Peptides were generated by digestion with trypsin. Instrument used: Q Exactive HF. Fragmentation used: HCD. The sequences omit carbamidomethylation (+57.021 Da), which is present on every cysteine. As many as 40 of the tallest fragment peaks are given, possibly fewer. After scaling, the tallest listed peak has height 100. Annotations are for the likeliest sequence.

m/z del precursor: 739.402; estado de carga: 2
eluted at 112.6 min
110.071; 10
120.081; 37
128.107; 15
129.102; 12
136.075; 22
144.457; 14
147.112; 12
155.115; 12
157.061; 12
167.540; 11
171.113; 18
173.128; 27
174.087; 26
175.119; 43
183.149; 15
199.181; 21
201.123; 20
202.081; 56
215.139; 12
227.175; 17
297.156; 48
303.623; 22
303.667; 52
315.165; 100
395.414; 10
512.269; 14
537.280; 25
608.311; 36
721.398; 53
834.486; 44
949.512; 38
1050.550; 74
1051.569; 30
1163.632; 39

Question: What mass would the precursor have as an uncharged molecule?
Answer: Using (m/z − 1.00728) × 2, the mass is 1476.789 Da.

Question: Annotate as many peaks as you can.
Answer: imm(Y) at 136.075, int. SL-28 at 173.128, a2 at 174.087, y1 at 175.119, int. LL-28 at 199.181, int. SL at 201.123, b2 at 202.081, int. LT at 215.139, int. LL at 227.175, b3-18 at 297.156, b3 at 315.165, b5-17 at 512.269, y4 at 537.280, y5 at 608.311, y6 at 721.398, y7 at 834.486, y8 at 949.512, y9 at 1050.550, y10 at 1163.632

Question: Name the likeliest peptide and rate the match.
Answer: NSLLTDIIAAYQR 0.99

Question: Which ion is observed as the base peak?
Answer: Peak m/z 315.165 -> b3: the first 3 residues (NSL), charge 1+.

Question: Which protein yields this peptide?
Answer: Mitochondrial inner membrane m-AAA protease component AFG3L2 (AFG3L2, Q9Y4W6, Homo sapiens), residues 52 to 64.

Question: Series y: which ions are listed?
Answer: y1, y4, y5, y6, y7, y8, y9 and y10.